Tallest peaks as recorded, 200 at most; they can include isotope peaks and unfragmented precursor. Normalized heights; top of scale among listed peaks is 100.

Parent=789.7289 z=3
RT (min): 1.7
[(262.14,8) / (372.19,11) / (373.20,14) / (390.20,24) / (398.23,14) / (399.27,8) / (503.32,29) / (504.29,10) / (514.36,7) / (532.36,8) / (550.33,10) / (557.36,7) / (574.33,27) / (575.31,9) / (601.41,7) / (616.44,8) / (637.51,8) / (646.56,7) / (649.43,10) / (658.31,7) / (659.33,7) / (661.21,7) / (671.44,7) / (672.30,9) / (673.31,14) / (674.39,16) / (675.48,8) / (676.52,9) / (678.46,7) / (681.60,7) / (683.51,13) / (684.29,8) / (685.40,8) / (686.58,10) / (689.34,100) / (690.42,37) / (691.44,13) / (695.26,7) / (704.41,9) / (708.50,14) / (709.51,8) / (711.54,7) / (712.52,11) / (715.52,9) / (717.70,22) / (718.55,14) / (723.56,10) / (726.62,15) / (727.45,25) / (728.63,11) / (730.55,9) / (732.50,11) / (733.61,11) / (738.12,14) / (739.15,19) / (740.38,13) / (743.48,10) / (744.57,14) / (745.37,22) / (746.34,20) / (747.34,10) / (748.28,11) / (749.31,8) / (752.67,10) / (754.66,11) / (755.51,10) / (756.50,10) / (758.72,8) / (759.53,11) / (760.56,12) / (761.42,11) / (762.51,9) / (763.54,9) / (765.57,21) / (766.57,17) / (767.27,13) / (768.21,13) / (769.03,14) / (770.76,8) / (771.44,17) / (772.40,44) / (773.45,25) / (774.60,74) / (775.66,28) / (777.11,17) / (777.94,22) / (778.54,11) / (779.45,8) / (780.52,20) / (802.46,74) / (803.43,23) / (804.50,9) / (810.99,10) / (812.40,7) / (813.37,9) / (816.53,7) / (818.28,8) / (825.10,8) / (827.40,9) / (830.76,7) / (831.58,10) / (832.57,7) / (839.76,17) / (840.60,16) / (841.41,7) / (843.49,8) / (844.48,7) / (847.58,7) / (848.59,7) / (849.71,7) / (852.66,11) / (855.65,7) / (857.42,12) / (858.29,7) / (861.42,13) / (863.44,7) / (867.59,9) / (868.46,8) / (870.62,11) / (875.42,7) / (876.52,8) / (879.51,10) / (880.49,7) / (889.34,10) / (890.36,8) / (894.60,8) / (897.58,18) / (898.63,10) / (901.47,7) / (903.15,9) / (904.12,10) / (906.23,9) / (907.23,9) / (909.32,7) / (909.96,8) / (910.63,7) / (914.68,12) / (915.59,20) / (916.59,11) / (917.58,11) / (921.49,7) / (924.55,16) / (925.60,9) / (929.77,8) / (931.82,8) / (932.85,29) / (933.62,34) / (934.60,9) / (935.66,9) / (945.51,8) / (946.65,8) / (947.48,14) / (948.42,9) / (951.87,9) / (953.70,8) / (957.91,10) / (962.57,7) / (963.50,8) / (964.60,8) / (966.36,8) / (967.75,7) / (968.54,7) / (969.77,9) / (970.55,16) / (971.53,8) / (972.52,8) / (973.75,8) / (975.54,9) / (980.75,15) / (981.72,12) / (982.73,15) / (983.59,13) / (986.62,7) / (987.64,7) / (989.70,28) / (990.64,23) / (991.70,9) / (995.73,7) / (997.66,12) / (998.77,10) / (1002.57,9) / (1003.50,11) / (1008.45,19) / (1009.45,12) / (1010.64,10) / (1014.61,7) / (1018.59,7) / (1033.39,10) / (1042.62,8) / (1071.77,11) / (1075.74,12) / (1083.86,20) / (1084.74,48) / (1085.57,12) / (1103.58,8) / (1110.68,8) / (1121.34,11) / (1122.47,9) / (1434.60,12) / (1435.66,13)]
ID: TVTTFSELELDESLLDALQDK
ID confidence: 0.99
PTMs: none | Precursor error: -3.9 ppm | Matched intensity: 24% | Bonds covered: 11 of 20 | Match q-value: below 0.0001
Fragment matches: y6 (689.34) | y7 (802.46) | b14-H2O 2+ (774.60) | y6 M+1 (690.42) | y4 (503.32) | b18 2+ (989.70) | y5 (574.33) | y3 (390.20) | y7 M+1 (803.43) | y8 (915.59) | b9 (1008.45) | b16 2+ or y8-H2O (897.58) | y3-NH3 (373.20) | b8-H2O (861.42) | b12 2+ (683.51) | b9 M+1 (1009.45) | y3-H2O (372.19) | y8 M+1 (916.59) | b5 (550.33) | b8 (879.51) | y4 M+1 (504.29) | y5 M+1 (575.31) | y9 (1002.57) | y2 (262.14) | b8 M+1 (880.49)

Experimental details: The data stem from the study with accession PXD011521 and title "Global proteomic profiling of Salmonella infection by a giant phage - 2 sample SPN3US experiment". The proteins were cleaved with trypsin. Spectra from LTQ Orbitrap Velos. MS2 resolution: low (0.5 m/z tolerance).